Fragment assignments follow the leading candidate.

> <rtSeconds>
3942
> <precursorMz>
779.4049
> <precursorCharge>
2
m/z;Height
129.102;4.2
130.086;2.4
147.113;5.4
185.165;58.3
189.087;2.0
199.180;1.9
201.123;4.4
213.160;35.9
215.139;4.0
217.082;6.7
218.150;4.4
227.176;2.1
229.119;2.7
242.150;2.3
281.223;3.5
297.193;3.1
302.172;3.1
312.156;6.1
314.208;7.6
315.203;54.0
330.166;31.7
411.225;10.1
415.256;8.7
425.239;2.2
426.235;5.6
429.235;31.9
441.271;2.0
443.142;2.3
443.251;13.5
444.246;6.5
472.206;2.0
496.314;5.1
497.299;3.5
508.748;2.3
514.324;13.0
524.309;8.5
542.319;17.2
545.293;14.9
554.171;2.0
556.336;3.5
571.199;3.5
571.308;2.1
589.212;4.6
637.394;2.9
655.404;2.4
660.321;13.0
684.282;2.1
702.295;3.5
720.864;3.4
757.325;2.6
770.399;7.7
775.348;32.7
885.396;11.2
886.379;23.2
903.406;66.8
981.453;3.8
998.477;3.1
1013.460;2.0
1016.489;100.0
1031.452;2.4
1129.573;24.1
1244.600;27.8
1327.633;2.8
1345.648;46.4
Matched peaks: y1 +K (147.113), y2 +A (218.150), y3 +P (315.203), y4 +E (444.246), y5 +T (545.293), y6 +D (660.321), y7 +D (775.348), y8 +Q (903.406), y9 +I (1016.489), y9^2+ (508.748), y10 +I (1129.573), y11 +D (1244.600), y12 +T (1345.648), b2 +VL (213.160), b3 +T (314.208), b4 +D (429.235), b5 +I (542.319), b6 +I (655.404), y1-H2O (129.102), y1-NH3 (130.086), y2-NH3 (201.123), y3-H2O (297.193), y4-H2O (426.235), y8-H2O (885.396), y8-NH3 (886.379), y9-H2O (998.477), y12-H2O (1327.633), y13-H2O^2+ (720.864), b4-H2O (411.225), b5-H2O (524.309), b6-H2O (637.394), a2 (185.165), a5 (514.324), parent-H2O^2+ (770.399), internal TD-CO (189.087), internal II-CO (199.180), internal LT (215.139), internal TD (217.082), internal II (227.176), internal DI (229.119), internal IQ (242.150), internal LTD-H2O (312.156), internal LTD (330.166), internal LTDI (443.251), internal IQDD (472.206)
Shortlist:
1. VLTDIIQDDTEPAK 99%
Modifications: none | Theoretical neutral mass: 1556.7934 Da | Matched intensity: 92% | Bonds covered: 12 of 13 | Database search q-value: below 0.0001 | Protein: Tripeptidyl-peptidase 2 (KIW84_065364, A0A9D5A9N1) | Order not fixed by the main ion series: V1-L2

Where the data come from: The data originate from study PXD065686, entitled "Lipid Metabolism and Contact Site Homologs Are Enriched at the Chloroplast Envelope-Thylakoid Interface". Organism of origin: Lathyrus oleraceus. Conditions of this sample: material: chloroplast membrane fraction; extract: sucrose gradient membrane fraction, in-gel tryptic digest. Cleavage enzyme: trypsin. These spectra were measured on Orbitrap Eclipse.